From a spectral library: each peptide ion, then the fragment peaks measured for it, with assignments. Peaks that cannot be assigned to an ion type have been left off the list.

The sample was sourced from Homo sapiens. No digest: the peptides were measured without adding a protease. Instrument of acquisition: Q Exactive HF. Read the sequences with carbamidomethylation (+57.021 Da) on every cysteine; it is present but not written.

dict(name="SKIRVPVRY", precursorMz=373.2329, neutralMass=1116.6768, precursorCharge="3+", mz_values=[84.081, 86.097, 136.076, 216.135, 243.164, 267.656, 292.699, 485.318, 507.313, 534.303, 633.371, 789.471, 902.557, 1013.626, 1030.652, 1117.684], intensity_values=[7.0, 2.9, 2.3, 1.4, 3.1, 1.8, 1.2, 1.3, 1.2, 11.8, 1.8, 4.6, 100.0, 8.1, 19.1, 29.0], annotation=["immonium K-17", "immonium L/I", "immonium Y", "b2", "b4^2", "y4^2", "b5^2", "b4", "y8-17^2", "y4", "y5", "y6", "y7", "y8-17", "y8", "p"])
Confidence: 99%

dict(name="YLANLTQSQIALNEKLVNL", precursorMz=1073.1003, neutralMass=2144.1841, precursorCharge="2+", mz_values=[228.135, 229.118, 246.145, 249.160, 277.155, 299.171, 327.203, 348.194, 462.234, 558.292, 575.319, 586.397, 829.473, 942.550, 1013.611], intensity_values=[38.7, 34.9, 45.2, 90.4, 100.0, 60.4, 27.9, 30.1, 48.6, 29.8, 47.9, 26.4, 65.3, 45.6, 37.1], annotation=["y2-18", "y2-17", "y2", "a2", "b2", "internal LAN", "y3-18", "b3", "b4", "b5-17", "b5", "y5", "y7", "y8", "y9"])
Confidence: 99%

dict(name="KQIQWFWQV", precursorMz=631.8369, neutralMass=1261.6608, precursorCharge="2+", mz_values=[101.072, 118.087, 120.081, 159.092, 228.135, 229.119, 246.146, 370.247, 462.215, 498.307, 666.376, 684.384, 814.431, 831.453, 1017.534, 1145.599], intensity_values=[16.4, 14.6, 46.2, 70.1, 38.3, 31.1, 18.7, 13.6, 11.9, 9.4, 8.8, 32.7, 16.7, 100.0, 26.0, 9.5], annotation=["immonium Q", "y1", "immonium F", "immonium W", "y2-18", "y2-17", "y2", "b3", "internal QWF", "b4", "b5-18", "b5", "b6-17", "b6", "b7", "b8"])
Confidence: 99%